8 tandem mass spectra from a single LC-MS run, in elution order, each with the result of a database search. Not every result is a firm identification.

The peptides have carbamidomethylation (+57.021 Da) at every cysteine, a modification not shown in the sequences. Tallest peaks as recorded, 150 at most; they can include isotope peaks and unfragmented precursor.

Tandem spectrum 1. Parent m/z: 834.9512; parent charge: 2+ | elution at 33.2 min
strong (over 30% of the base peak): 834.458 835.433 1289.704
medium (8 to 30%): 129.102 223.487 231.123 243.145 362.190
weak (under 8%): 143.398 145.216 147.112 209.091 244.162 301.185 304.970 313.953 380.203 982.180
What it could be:
- NKHPVEVVYLSGAQK	60%
Fragment assignments:
129.102	y1-H2O
147.112	y1
243.145	b2
362.190	b3-H2O
380.203	b3
1289.704	y12

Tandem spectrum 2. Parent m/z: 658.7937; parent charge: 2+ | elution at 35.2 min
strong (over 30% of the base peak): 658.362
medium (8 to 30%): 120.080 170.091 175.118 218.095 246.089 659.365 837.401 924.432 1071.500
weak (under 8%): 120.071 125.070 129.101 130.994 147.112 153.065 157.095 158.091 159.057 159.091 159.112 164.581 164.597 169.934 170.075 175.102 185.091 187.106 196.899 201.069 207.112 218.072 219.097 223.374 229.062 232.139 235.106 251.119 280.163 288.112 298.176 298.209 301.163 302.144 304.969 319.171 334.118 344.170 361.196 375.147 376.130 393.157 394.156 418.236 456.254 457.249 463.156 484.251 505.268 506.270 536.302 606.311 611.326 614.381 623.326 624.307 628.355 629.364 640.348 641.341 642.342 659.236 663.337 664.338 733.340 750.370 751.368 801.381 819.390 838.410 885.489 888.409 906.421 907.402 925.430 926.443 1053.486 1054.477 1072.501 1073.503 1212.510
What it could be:
- NMFSSSGTSVSGR	99%
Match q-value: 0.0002
Protein: Nuclear pore complex protein Nup153 (Nup153, E9Q3G8)
Residues whose order the peaks leave open: N1-M2
Fragment assignments:
120.080	immonium F
158.091	y1-NH3
159.112	int SV-CO
175.118	y1
187.106	int SV
207.112	int FS-CO
218.095	a2
219.097	a2+i
229.062	b2-NH3
232.139	y2
235.106	int FS
246.089	b2
301.163	y3-H2O
302.144	y3-NH3
319.171	y3
375.147	b3-H2O
376.130	b3-NH3
393.157	b3
394.156	b3+i
418.236	y4
505.268	y5
506.270	y5+i
606.311	y6
663.337	y7
664.338	y7+i
733.340	y8-NH3
750.370	y8
751.368	y8+i
819.390	y9-H2O
837.401	y9
838.410	y9+i
906.421	y10-H2O
907.402	y10-NH3
924.432	y10
925.430	y10+i
1053.486	y11-H2O
1054.477	y11-NH3
1071.500	y11
1072.501	y11+i
1073.503	y11+2i

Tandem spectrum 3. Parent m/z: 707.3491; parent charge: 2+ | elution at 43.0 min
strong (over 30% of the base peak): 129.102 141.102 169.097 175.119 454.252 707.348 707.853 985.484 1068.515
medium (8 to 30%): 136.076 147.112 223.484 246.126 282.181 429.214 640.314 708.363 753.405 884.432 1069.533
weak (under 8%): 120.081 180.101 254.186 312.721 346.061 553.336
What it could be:
- PAIM(ox)TMLADHAAR	99%
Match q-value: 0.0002
Protein: Exportin-1 (Xpo1, Q6P5F9)
Residues whose order the peaks leave open: P1-A2, A8-D9, H10-A12
Fragment assignments:
141.102	a2
169.097	b2
175.119	y1
254.186	a3
282.181	b3
429.214	b4
454.252	y4
640.314	y6
707.348	precursor²⁺
707.853	precursor²⁺+i
753.405	y7
884.432	y8
985.484	y9
1068.515	y10-CH4SO

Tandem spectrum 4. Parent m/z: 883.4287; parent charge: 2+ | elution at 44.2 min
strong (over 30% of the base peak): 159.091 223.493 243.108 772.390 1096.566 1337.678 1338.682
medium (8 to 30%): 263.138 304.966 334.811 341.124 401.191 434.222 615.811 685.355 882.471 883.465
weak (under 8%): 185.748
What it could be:
- AGNWPGSPQVSGPSPATR	90%
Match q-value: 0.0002
Protein: Mediator of RNA polymerase II transcription subunit 14 (Med14, A2ABV5)
Residues whose order the peaks leave open: A1-N3, P5-S7, P8-V10, G12-R18
Fragment assignments:
159.091	immonium W
243.108	b3
685.355	y7
772.390	y8
1096.566	y11
1337.678	y14
1338.682	y14+i

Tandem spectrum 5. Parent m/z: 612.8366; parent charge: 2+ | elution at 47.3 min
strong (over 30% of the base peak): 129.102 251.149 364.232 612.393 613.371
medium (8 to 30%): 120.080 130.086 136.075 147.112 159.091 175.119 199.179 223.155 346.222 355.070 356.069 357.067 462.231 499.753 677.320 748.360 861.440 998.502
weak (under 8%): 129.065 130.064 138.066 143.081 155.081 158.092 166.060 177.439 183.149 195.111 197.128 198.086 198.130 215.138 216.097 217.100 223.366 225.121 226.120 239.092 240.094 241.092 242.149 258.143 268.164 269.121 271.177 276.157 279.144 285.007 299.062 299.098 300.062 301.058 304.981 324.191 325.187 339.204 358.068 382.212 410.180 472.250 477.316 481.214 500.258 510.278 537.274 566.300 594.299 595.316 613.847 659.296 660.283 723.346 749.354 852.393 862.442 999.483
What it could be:
- LIHLASQWEK	99%
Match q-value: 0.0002
Protein: Coiled-coil domain-containing protein 22 (Ccdc22, Q9JIG7)
Residues whose order the peaks leave open: S6-Q7
Fragment assignments:
129.102	y1-H2O
130.086	y1-NH3
147.112	y1
159.091	immonium W
199.179	a2
258.143	y2-H2O
276.157	y2
346.222	b3-H2O
364.232	b3
462.231	y3
477.316	b4
499.753	y8²⁺
500.258	y8²⁺+i
677.320	y5
748.360	y6
861.440	y7
862.442	y7+i
998.502	y8

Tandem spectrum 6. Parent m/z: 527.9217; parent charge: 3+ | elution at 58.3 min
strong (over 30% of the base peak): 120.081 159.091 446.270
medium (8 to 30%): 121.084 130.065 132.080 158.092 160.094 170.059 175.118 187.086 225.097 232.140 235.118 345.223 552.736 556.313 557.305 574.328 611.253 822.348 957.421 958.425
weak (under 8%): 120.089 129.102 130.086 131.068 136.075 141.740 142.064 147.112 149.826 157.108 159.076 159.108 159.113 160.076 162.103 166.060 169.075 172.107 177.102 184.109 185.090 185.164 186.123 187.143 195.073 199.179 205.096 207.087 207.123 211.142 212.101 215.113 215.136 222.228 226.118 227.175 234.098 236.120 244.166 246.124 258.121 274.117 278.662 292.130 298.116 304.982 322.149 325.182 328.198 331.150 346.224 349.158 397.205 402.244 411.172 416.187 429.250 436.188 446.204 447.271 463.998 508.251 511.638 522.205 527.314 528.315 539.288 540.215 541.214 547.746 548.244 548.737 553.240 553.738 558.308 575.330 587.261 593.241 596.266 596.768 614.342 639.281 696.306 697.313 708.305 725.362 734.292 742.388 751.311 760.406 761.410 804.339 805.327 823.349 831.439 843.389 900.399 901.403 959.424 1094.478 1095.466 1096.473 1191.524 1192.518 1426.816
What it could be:
- NPHSWEAWQTLGR	99%
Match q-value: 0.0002
Protein: Tetratricopeptide repeat protein 33 (Ttc33, Q9D6K7)
Residues whose order the peaks leave open: N1-P2, W5-E6
Fragment assignments:
157.108	y1-H2O
158.092	y1-NH3
159.091	immonium W
175.118	y1
184.109	a2
195.073	b2-NH3
212.101	b2
215.113	y2-NH3
232.140	y2
278.662	y5-H2O²⁺
322.149	int PHS
328.198	y3-NH3
331.150	b3-H2O
345.223	y3
346.224	y3+i
349.158	b3
411.172	int HSW
436.188	b4
446.270	y4
447.271	y4+i
540.215	int HSWE
541.214	int HSWE+i
556.313	y5-H2O
557.305	y5-NH3
558.308	y5-NH3+i
574.328	y5
575.330	y5+i
708.305	int PHSWEA
734.292	b6-NH3
742.388	y6-H2O
751.311	b6
760.406	y6
761.410	y6+i
804.339	b7-H2O
805.327	b7-NH3
822.348	b7
823.349	b7+i
831.439	y7

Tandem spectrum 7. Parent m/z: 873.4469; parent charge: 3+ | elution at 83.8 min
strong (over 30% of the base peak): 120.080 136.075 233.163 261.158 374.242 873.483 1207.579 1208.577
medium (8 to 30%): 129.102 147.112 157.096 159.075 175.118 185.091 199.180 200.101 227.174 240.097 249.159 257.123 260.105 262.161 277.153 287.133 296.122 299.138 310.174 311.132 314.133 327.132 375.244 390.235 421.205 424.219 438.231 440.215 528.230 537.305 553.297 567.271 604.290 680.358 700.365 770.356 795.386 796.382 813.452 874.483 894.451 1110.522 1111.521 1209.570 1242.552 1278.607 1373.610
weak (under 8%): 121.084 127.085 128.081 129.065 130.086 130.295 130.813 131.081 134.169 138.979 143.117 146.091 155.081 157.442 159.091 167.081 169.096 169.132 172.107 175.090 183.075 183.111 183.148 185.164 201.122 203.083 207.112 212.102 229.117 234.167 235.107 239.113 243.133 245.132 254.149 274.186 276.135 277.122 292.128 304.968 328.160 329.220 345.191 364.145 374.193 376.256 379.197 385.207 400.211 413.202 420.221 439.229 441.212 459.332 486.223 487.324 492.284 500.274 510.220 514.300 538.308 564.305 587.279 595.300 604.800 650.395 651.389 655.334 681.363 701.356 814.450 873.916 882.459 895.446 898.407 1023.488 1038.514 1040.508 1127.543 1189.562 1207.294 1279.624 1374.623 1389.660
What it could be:
- LFLIYYISAQQAPSEVDLEQYK	99%
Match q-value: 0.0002
Protein: Sec1 family domain-containing protein 1 (Scfd1, Q8BRF7)
Residues whose order the peaks leave open: L1-F2, I7-Q11
Fragment assignments:
120.080	immonium F
121.084	immonium F+i
129.102	y1-H2O
130.086	y1-NH3
131.081	int SA-CO
136.075	immonium Y
147.112	y1
157.096	int PS-CO
159.075	int SA
167.081	int PS-H2O
169.096	int AP
172.107	int AQ-CO
183.111	int IS-H2O
185.091	int PS
199.180	int LI-CO
200.101	int AQ
201.122	int IS
227.174	int LI
229.117	int EV
233.163	a2
234.167	a2+i
243.133	int LE
249.159	int IY-CO
257.123	int QQ
261.158	b2
262.161	b2+i
277.153	int IY
287.133	int SAQ
292.128	int QY
296.122	int PSE-H2O
299.138	int YY-CO
310.174	y2
314.133	int PSE
327.132	int YY
328.160	int AQQ
374.242	b3
375.244	b3+i
390.235	int LIY
413.202	int PSEV
420.221	y3-H2O
421.205	y3-NH3
438.231	y3
440.215	int IYY
459.332	a4
487.324	b4
528.230	int PSEVD
537.305	int FLIY
538.308	int FLIY+i
553.297	int LIYY
567.271	y4
604.290	y10²⁺
650.395	b5
680.358	y5
681.363	y5+i
795.386	y6
796.382	y6+i
813.452	b6
814.450	b6+i
894.451	y7
1023.488	y8
1110.522	y9
1111.521	y9+i
1189.562	y10-H2O
1207.579	y10
1208.577	y10+i
1209.570	y10+2i
1278.607	y11
1389.660	y12-NH3

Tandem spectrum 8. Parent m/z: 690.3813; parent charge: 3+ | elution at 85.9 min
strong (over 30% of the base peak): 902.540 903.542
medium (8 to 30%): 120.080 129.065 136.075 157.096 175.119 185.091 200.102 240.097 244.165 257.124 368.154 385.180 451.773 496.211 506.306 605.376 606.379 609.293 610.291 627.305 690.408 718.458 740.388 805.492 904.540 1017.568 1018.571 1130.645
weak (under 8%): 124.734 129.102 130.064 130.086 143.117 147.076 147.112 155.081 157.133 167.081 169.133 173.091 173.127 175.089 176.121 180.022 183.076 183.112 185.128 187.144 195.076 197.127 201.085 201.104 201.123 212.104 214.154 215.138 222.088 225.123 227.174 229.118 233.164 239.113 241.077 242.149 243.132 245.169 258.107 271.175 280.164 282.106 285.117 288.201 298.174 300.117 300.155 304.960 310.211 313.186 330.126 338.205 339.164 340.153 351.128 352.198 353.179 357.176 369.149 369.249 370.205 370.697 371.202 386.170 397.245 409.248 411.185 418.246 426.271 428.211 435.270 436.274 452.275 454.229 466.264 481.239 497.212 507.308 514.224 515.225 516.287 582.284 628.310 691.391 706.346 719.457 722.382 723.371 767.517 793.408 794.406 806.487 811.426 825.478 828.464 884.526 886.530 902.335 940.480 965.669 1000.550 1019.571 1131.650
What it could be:
- EQQQLLAQLDPSLVAFLR	99%
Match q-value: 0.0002
Protein: RNA polymerase II-associated protein 1 (Rpap1, Q80TE0)
Residues whose order the peaks leave open: E1-Q2
Fragment assignments:
120.080	immonium F
157.096	int PS-CO
157.133	int LA-CO
167.081	int PS-H2O
173.127	int SL-CO
175.119	y1
176.121	y1+i
183.112	int SL-H2O
185.091	int PS
185.128	int LA
200.102	int AQ
201.104	int AQ+i
201.123	int SL
214.154	int QL-CO
227.174	int LL
229.118	int LD
240.097	b2-H2O
241.077	b2-NH3
242.149	int QL
257.124	int QQ
258.107	b2
271.175	y2-NH3
280.164	int PSL-H2O
282.106	int DPS-H2O
288.201	y2
298.174	int PSL
300.117	int DPS
313.186	int LAQ
357.176	int QLD
368.154	b3-H2O
370.205	int QQL
385.180	int QQQ
397.245	int PSLV
418.246	y3-NH3
426.271	int QLLA
428.211	int AQLD
435.270	y3
436.274	y3+i
451.773	y8²⁺
452.275	y8²⁺+i
454.229	int QLDP
496.211	b4-H2O
497.212	b4-H2O+i
506.306	y4
507.308	y4+i
514.224	b4
515.225	b4+i
605.376	y5
606.379	y5+i
609.293	b5-H2O
610.291	b5-H2O+i
627.305	b5
628.310	b5+i
718.458	y6
719.457	y6+i
722.382	b6-H2O
723.371	b6-NH3
740.388	b6
793.408	b7-H2O
794.406	b7-NH3
805.492	y7
811.426	b7
884.526	y8-H2O
902.540	y8
903.542	y8+i
904.540	y8+2i
1000.550	y9-NH3
1017.568	y9
1018.571	y9+i
1019.571	y9+2i
1130.645	y10
1131.650	y10+i

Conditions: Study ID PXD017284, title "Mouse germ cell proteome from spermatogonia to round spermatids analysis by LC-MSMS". The sample is from Mus musculus. Protein cleavage by trypsin. Fragmentation: HCD; instrument: Q Exactive HF.